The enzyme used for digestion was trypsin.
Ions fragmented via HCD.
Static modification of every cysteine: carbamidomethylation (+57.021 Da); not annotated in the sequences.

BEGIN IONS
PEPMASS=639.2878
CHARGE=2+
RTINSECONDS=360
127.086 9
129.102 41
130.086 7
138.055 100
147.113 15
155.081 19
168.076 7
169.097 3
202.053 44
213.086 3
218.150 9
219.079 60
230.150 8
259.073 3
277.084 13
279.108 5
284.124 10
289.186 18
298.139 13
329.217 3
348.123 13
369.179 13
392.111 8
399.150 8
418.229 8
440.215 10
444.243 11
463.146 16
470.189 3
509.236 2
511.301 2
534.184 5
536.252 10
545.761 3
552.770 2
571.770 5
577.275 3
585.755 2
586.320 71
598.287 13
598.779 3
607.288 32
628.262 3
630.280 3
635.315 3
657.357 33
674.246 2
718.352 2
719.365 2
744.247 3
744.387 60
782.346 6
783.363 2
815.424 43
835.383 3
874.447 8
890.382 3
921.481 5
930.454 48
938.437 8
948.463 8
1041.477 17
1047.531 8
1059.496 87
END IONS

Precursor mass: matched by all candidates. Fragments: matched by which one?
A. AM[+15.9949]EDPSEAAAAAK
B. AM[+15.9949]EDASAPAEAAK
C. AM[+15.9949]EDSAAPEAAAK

B; AM[+15.9949]EDASAPAEAAK.

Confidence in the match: 0.99
Fragment annotation:
y1+: 147.11
y2+: 218.15
y3+: 289.19
y4+: 418.23
y6+: 586.32
y7+: 657.36
y8+: 744.39
y9+: 815.42
y10+: 930.45
y11+: 1059.50
b2+: 219.08
b3+: 348.12
b4+: 463.15
b5+: 534.18
y1-H2O+: 129.10
y1-NH3+: 130.09
y11-H2O+: 1041.48
b2-CH4SO+: 155.08
b3-CH4SO+: 284.12
b4-CH4SO+: 399.15
b5-CH4SO+: 470.19
b7-H2O+: 674.25
precursor-CH4SO++: 607.29
precursor-H2O++: 630.28
int. AP: 169.10
int. M[+15.9949]E-H2O: 259.07
int. M[+15.9949]E: 277.08
int. PAE: 298.14
int. APAE: 369.18
int. M[+15.9949]ED: 392.11
int. PAEAA: 440.22